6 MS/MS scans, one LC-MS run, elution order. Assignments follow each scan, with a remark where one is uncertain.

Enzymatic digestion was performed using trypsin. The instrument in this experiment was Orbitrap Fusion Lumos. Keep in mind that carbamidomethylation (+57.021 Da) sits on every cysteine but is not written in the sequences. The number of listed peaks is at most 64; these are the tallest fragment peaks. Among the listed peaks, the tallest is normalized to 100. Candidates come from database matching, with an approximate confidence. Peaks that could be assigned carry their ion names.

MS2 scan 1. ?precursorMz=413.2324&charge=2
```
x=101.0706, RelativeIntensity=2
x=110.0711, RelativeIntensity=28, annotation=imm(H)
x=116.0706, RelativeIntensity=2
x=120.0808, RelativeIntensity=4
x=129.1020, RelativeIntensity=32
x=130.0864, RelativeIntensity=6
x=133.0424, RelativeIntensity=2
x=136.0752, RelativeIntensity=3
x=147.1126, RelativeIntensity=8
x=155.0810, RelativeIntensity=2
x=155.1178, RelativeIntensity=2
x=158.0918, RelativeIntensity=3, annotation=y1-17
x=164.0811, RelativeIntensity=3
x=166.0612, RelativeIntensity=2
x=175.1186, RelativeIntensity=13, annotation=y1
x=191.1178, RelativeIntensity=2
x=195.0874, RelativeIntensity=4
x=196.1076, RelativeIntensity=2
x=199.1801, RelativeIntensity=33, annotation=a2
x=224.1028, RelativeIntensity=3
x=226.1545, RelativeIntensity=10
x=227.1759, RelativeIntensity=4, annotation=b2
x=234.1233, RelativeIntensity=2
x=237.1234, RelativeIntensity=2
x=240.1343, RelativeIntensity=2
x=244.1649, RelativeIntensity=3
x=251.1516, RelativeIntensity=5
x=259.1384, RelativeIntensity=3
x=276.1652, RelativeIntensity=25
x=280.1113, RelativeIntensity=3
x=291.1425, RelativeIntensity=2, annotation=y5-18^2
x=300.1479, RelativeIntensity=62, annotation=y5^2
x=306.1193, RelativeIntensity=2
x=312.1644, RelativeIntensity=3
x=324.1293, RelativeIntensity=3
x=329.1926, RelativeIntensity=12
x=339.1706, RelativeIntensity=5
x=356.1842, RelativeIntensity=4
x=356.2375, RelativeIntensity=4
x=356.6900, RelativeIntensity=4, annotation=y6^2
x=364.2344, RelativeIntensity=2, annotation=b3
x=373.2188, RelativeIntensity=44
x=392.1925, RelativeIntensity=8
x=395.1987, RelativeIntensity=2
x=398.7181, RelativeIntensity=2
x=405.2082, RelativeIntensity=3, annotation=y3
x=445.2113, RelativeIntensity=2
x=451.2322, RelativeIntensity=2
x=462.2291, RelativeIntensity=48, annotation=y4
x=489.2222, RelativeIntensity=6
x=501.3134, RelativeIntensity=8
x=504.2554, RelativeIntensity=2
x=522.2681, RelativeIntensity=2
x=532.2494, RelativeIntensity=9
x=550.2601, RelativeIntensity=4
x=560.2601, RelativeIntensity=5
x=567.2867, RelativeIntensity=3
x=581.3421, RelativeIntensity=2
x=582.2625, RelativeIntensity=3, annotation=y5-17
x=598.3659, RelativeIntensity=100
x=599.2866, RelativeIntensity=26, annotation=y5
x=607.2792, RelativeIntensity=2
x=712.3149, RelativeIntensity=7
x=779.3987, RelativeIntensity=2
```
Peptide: LLHGTER
Assignment confidence: likely

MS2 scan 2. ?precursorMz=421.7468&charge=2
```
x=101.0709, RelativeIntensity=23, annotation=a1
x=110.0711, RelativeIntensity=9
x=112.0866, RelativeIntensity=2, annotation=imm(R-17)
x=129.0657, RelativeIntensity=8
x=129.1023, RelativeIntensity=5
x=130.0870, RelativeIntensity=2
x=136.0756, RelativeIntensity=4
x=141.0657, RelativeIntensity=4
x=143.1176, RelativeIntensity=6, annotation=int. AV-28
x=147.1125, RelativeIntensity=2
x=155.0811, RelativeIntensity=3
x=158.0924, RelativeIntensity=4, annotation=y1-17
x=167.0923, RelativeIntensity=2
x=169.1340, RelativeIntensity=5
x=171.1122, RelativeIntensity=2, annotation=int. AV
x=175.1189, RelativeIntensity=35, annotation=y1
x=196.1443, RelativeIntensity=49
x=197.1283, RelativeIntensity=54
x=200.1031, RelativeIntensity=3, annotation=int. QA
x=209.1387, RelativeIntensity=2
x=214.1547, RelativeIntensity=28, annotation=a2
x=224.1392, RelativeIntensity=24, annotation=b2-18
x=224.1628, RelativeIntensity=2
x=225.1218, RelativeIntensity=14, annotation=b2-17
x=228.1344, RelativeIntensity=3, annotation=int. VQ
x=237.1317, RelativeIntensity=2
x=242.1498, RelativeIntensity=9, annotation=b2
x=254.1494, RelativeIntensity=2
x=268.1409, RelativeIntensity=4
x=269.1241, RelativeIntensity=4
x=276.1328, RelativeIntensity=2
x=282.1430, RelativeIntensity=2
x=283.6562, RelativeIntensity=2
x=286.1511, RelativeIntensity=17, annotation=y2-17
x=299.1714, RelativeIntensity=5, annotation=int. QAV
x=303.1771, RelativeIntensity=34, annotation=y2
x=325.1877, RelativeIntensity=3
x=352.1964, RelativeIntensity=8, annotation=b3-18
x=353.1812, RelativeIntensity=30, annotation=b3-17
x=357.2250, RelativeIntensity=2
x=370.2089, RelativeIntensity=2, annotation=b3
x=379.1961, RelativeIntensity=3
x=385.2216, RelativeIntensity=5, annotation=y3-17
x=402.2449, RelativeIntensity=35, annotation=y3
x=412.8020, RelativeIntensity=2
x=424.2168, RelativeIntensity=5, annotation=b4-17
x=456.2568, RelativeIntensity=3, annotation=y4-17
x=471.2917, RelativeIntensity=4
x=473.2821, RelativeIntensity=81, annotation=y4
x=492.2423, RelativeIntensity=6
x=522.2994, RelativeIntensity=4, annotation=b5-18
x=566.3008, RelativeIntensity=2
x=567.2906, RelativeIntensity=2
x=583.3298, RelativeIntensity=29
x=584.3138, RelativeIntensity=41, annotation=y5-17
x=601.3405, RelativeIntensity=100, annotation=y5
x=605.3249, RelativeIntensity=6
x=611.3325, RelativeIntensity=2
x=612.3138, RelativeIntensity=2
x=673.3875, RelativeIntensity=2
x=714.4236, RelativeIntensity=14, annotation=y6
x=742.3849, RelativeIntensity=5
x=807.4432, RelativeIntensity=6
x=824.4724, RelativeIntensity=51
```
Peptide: QLQAVQR
Assignment confidence: near certain

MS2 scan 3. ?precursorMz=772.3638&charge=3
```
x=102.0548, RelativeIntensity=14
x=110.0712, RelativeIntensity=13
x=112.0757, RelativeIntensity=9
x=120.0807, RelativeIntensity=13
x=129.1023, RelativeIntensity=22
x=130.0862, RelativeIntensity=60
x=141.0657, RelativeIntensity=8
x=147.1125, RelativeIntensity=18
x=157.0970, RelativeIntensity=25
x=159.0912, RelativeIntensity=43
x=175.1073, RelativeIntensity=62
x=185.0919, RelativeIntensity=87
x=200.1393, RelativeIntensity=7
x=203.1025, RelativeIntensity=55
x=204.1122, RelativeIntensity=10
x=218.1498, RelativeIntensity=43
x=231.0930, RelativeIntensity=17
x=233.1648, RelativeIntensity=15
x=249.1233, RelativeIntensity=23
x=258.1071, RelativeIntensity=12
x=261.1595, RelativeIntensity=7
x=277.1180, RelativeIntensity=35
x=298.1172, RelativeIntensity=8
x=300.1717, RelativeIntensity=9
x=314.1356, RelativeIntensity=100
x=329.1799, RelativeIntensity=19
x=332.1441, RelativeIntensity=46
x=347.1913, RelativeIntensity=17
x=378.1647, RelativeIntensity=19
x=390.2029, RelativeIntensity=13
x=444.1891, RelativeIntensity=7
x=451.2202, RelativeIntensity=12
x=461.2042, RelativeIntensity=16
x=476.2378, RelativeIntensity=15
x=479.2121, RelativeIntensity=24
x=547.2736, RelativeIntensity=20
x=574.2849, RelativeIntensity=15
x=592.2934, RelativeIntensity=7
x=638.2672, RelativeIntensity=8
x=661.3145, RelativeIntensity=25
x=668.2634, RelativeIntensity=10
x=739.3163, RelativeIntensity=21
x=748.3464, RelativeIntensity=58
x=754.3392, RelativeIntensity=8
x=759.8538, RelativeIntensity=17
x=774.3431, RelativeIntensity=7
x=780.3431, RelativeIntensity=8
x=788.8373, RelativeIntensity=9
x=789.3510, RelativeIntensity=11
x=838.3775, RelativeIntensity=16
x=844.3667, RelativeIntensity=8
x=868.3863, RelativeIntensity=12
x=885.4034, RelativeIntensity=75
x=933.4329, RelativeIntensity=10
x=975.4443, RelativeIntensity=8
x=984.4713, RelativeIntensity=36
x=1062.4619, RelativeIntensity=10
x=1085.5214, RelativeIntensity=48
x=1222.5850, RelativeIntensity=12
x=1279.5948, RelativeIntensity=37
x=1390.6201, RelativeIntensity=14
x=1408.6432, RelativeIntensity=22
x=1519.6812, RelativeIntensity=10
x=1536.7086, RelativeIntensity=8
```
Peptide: unassigned

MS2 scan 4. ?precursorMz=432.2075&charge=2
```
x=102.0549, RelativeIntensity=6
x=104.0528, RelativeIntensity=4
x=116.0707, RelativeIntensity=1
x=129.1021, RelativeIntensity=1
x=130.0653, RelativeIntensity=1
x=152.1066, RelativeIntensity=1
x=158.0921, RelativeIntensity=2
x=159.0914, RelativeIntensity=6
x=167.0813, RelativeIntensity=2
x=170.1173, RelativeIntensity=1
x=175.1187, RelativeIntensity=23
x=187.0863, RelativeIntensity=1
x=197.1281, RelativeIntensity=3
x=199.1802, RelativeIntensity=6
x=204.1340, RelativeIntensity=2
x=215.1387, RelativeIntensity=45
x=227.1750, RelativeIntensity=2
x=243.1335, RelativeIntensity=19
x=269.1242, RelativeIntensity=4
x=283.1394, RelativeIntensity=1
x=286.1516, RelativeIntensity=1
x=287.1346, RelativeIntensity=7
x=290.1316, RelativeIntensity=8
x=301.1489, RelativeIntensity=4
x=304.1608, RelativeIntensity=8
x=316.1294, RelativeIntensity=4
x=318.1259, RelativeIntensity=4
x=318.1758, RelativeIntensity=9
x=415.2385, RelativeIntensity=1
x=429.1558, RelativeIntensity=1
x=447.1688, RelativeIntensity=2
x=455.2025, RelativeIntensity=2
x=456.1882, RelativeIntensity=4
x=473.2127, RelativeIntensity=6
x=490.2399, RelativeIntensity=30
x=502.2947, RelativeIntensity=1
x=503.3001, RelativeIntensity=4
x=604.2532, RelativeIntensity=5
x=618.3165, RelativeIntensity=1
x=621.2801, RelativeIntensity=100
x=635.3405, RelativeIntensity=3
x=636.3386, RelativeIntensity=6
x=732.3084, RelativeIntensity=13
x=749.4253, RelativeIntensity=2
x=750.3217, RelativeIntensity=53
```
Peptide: unidentified

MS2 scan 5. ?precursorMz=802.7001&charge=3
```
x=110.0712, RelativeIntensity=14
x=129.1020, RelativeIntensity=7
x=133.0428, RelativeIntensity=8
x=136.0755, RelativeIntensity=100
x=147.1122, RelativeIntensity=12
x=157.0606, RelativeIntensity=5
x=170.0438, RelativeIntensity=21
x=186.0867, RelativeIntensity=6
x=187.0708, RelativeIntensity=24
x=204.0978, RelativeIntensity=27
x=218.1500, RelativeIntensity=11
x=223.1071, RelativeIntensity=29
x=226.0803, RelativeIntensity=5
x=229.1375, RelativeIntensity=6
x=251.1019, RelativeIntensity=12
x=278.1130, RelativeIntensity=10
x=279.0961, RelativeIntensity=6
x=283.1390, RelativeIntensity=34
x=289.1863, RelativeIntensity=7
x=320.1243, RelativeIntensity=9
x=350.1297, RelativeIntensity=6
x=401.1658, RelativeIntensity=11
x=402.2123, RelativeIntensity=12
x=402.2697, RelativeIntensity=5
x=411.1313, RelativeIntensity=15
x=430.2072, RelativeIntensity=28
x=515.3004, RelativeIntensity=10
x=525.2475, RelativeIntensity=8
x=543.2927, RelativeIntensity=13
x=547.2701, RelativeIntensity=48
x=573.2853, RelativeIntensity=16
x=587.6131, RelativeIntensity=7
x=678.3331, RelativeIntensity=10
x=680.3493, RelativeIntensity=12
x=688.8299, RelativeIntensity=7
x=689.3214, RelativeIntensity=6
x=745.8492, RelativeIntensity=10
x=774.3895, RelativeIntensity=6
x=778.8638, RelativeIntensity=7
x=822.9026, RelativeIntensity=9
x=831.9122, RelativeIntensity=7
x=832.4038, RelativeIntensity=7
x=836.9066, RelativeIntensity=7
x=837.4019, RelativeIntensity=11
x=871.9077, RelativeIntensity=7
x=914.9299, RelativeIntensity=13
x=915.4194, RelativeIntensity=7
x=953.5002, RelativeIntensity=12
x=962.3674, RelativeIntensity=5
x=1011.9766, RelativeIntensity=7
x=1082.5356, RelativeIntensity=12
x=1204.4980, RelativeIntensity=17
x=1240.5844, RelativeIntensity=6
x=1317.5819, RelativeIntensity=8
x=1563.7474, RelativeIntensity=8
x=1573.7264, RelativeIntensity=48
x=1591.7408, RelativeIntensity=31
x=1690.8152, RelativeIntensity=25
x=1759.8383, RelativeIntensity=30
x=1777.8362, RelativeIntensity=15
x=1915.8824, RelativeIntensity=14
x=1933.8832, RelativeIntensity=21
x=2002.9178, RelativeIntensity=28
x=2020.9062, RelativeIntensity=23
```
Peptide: no reliable match

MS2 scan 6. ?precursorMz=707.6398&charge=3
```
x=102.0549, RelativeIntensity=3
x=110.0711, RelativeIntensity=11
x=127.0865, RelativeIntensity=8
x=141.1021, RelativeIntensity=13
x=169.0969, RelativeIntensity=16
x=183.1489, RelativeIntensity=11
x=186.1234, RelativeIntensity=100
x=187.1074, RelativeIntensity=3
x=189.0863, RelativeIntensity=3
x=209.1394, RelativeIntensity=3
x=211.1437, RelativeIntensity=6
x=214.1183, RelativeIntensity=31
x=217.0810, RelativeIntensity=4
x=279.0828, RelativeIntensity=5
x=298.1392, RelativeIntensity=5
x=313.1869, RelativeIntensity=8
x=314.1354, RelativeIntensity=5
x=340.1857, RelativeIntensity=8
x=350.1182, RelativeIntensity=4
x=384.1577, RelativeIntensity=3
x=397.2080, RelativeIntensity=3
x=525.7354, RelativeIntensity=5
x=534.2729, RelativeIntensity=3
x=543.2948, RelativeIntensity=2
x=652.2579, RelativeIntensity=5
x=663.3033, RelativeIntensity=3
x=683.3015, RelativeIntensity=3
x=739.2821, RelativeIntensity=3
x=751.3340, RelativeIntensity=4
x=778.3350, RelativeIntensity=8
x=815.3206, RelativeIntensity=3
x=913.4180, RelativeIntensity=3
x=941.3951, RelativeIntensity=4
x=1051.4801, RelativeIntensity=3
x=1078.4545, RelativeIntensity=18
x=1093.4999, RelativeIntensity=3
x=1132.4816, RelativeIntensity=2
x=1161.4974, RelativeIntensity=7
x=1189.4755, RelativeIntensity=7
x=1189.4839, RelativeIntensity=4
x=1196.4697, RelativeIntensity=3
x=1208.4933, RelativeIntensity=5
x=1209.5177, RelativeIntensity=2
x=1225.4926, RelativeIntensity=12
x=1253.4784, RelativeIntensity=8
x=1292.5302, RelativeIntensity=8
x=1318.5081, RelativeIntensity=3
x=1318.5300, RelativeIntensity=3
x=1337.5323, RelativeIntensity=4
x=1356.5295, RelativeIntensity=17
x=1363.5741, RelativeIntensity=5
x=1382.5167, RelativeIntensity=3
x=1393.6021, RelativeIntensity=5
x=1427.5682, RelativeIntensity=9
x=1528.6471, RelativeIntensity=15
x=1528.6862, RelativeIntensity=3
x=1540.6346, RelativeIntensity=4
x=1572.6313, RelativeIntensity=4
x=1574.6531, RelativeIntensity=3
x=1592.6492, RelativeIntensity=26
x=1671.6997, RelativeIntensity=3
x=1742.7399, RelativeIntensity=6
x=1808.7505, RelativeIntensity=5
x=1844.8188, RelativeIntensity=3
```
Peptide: no peptide assigned